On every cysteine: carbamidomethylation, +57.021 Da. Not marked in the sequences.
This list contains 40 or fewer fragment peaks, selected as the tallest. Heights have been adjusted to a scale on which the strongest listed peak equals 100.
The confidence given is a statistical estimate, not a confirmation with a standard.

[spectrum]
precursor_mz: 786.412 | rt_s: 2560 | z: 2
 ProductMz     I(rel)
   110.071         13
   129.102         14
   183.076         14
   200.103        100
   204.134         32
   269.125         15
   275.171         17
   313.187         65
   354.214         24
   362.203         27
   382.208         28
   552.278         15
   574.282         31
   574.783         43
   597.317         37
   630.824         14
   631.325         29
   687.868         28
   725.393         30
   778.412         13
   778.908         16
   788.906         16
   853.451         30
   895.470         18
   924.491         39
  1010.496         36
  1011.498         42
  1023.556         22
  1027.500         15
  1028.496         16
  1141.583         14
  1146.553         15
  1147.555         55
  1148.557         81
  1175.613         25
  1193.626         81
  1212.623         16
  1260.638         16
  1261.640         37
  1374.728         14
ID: AQIIHDSFNLASAGK
Probability: 0.90
Mods: none
Calculated monoisotopic mass: 1570.8104 Da
Matched intensity: 25%
Bond coverage: 6 of 14
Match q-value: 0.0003
Species: Rattus norvegicus
Precursor neutral mass: 1570.809 Da
Assigned peaks: 200.103 = b2, 313.187 = b3, 204.134 = y2, 362.203 = y4, 275.171 = y3, 1146.553 = y11, 183.076 = b2-NH3, 129.102 = y1-H2O, 110.071 = imm H

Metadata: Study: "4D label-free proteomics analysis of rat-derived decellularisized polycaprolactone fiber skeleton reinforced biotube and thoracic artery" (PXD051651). The sample was prepared from Rattus norvegicus. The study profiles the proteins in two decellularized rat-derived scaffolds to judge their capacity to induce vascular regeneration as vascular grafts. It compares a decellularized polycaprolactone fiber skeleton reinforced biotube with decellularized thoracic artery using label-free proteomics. Decellularized scaffolds trypsin-digested; peptides separated on EASY-nLC 1000 nano-UHPLC, NSI ionization, analysed label-free (4D) on Orbitrap Exploris 480. Recorded for this sample: material: decellularized polycaprolactone fiber reinforced biotube. Protein cleavage by trypsin. Fragmented by HCD.